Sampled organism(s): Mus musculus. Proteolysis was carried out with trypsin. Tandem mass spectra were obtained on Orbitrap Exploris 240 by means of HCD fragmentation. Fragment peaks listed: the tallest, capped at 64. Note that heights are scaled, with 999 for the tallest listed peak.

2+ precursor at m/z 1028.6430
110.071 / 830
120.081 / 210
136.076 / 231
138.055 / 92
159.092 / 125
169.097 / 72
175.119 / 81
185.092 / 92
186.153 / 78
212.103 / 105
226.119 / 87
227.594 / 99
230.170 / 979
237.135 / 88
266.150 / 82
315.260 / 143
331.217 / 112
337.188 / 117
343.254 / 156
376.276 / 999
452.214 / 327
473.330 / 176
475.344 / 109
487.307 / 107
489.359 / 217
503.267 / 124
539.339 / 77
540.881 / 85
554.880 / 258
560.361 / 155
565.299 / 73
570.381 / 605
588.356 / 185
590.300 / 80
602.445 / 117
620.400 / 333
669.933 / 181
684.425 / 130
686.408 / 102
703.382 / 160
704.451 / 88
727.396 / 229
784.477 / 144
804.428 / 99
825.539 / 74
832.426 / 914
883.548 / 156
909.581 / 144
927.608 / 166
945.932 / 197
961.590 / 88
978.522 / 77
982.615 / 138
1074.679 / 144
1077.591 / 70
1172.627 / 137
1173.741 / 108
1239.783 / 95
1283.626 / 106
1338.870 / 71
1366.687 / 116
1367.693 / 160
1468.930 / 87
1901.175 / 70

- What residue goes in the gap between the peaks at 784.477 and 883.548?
  Gap of 99.071 observed, consistent with residue mass 99.068 for valine (V).

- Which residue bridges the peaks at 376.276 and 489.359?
  Delta = 113.083; match: leucine or isoleucine (L/I) (residue mass 113.084).

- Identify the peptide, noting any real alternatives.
  [TMT6plex]-IGSTPVVVLSGLNTIK[TMT6plex]
Assignment confidence: confident, 99%

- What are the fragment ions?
  tag ion 230.170
a1+ 315.260
b1+ 343.254
y1+ 376.276
b3+ 487.307
y2+ 489.359
a4+ 560.361
b4+ 588.356
y4+ 704.451
b6+ 784.477
b7+ 883.548
y7+ 961.590
b8+ 982.615
y8+ 1074.679
y9+ 1173.741
y12+ 1468.930